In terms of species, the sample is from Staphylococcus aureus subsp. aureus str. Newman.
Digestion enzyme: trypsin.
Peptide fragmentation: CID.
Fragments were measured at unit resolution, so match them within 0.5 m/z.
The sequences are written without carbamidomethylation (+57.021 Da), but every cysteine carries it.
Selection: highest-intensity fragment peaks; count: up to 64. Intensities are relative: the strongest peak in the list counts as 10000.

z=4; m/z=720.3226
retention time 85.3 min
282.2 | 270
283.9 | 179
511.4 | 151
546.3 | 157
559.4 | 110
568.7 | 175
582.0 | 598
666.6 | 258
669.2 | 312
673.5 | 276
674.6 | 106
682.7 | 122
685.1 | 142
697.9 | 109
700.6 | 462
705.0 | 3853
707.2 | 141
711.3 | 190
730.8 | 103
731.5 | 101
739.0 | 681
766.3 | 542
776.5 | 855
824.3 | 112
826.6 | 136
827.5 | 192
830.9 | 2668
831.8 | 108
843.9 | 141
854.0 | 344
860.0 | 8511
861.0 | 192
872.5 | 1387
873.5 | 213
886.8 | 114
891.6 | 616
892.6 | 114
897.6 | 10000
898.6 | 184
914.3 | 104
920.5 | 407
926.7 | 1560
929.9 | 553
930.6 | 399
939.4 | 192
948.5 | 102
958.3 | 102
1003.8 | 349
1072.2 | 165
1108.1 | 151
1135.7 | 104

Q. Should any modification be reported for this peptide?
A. Yes, it carries a heavy SILAC label on R21 and a heavy SILAC label on R24.

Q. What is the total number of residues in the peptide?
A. It contains 24 residues.

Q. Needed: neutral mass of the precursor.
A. Using (m/z − 1.00728) × 4, the mass is 2877.261 Da.

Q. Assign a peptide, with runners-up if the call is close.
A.
- TSLSYIAHFDPDAENESDENR[Label:13C(6)15N(4)]YER[Label:13C(6)15N(4)] [99%]

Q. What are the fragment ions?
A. y14^3+ 582.0, y10^2+ 666.6, y18^3+ 739.0, y12^2+ 766.3, y19^3+ 776.5, y20^3+ 830.9, y21^3+ 860.0, y14^2+ 872.5, y22^3+ 897.6, y23^3+ 926.7, y15^2+ 929.9, y16^2+ 1003.8

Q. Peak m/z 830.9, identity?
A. m/z 830.9 is assigned as y20^3+, that is, the last 20 residues (YIAHFDPDAENESDENRYER), charge 3+.